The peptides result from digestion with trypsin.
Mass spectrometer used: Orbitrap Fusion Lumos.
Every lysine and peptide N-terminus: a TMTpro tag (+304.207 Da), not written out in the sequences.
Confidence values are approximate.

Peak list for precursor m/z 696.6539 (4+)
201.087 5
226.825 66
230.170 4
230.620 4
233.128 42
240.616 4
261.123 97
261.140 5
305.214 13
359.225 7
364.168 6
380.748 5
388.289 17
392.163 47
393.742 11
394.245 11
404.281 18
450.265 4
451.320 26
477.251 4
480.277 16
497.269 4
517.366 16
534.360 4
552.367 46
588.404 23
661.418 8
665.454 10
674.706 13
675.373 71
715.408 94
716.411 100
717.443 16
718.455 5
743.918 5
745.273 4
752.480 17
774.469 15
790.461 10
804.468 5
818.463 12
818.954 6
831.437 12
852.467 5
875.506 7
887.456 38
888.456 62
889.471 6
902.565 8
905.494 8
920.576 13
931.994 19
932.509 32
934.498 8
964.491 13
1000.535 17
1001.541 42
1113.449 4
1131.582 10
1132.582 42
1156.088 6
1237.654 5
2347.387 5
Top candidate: VLAEGNADEKLDPASLTK
Assignment confidence: very strong
Modifications: only the fixed ones
Intensity explained: 23%
Backbone bonds with an ion: 11 of 17
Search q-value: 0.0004
Stretches of unproven order: N6-K10, L11-D12, P13-A14
Ions assigned:
| m/z | ion |
|---|---|
| 451.320 | y1 |
| 552.367 | y2 |
| 665.454 | y3 |
| 752.480 | y4 |
| 920.576 | y6 |
| 404.281 | b1 |
| 517.366 | b2 |
| 588.404 | b3 |
| 717.443 | b4 |
| 774.469 | b5 |
| 818.463 | b10 2+ |
| 932.509 | b12 2+ |
| 534.360 | y2-H2O |
| 902.565 | y6-H2O |
| 661.418 | int. KLD |
| 790.461 | int. DEKL |
| 305.214 | cleaved tag |